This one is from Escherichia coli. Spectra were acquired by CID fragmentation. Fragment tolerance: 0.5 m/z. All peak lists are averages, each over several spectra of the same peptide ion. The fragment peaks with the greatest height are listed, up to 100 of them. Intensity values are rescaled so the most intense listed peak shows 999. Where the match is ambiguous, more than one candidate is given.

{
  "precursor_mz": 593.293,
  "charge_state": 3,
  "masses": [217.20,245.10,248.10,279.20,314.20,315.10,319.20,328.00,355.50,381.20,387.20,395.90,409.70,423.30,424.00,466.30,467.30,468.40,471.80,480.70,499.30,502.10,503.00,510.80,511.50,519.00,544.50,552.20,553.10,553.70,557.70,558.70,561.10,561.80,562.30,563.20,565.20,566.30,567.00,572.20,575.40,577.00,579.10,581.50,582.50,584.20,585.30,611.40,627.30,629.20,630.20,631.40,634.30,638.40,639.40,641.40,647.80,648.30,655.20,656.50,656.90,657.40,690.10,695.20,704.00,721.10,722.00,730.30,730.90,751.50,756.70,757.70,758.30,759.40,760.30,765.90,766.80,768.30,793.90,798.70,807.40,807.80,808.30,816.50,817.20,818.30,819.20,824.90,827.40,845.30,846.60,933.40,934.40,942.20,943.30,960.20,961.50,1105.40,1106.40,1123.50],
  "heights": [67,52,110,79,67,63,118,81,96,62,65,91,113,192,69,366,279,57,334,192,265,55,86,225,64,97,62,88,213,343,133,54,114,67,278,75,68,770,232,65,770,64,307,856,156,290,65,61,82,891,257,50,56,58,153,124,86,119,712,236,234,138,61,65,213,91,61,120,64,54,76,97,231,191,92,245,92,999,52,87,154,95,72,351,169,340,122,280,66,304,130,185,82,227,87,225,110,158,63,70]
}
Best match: KLINDAYDSEYFATK [99%]
Formula: C81H120N18O27
Theoretical neutral mass: 1776.8570 Da
Bonds covered: 10 of 14
Organism: Escherichia coli
Identified fragments: 629.20 -> y5; 575.40 -> b10++; 566.30 -> b10-H2O++ or b5-H2O; 655.20 -> y11++ or b6; 466.30 -> y4; 816.50 -> b14++; 818.30 -> b7; 471.80 -> y8-H2O++; 845.30 -> y7; 584.20 -> b5; 562.30 -> y9++; 630.20 -> y5 M+1; 765.90 -> b13++; 656.90 -> b11++; 758.30 -> y6; 510.80 -> b9++; 423.30 -> y7++; 480.70 -> y8++; 933.40 -> b8; 807.40 -> b14-H2O++; 819.20 -> b7 M+1; 730.30 -> b12++; 319.20 -> y3 or b6-H2O++; 409.70 -> b7++; 248.10 -> y2; 647.80 -> b11-H2O++; 934.40 -> b8 M+1; 627.30 -> a6; 756.70 -> b13-H2O++; 1123.50 -> y9; 585.30 -> b5 M+1